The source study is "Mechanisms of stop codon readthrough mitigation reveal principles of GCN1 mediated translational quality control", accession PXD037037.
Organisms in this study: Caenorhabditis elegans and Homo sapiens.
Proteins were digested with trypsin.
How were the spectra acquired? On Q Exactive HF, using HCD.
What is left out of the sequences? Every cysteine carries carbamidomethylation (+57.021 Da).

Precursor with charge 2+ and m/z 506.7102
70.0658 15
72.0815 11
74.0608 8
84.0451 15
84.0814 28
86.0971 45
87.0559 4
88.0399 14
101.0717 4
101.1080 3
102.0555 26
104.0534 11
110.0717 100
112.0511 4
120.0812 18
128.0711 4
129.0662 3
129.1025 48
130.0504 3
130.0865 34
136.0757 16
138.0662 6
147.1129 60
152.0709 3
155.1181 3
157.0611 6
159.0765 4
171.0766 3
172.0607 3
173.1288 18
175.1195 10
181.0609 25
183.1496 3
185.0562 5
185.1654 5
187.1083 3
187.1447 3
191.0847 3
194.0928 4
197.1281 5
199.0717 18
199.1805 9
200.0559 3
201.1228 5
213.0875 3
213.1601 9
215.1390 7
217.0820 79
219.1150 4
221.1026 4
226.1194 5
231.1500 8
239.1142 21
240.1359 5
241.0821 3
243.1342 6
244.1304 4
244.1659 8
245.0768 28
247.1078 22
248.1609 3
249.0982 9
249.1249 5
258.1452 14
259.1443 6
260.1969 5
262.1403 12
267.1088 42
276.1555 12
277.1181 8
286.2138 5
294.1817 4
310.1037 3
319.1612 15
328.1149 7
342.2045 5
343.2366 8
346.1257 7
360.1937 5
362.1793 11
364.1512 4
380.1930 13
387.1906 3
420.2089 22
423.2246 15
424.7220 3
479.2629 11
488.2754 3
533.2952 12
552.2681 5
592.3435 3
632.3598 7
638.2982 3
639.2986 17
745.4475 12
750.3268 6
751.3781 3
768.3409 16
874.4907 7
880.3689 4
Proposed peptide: DEESEFEK
Reliability: 99%
Close rivals: n/a
Molecular formula: C42H61N9O20; Error: +2.5 ppm; Matched intensity: 38%; Source protein: WD_REPEATS_REGION domain-containing protein (pwp-1, Q9NAQ2); Residues: 74-81; Organism: Caenorhabditis elegans
Fragment matches: 147.11 (y1+) | 276.16 (y2+) | 423.22 (y3+) | 552.27 (y4+) | 639.30 (y5+) | 768.34 (y6+) | 245.08 (b2+) | 129.10 (y1-H2O+) | 130.09 (y1-NH3+) | 258.15 (y2-H2O+) | 750.33 (y6-H2O+) | 88.04 (a1+) | 217.08 (a2+) | 346.13 (a3+) | 364.15 (int(SEF)) | 84.05 (E-H2O immonium) | 84.08 (K-NH3 immonium) | 101.11 (K immonium) | 102.06 (E immonium) | 120.08 (F immonium)
Likely also present: HEIVLTGDK/2 at m/z 506.28, with 262.14 (y2+) | 267.11 (b2+) | 319.16 (y3+) | 380.19 (b3+) | 420.21 (y4+) | 479.26 (b4+) | 533.30 (y5+) | 592.34 (b5+) | 632.36 (y6+) | 745.45 (y7+) | 874.49 (y8+)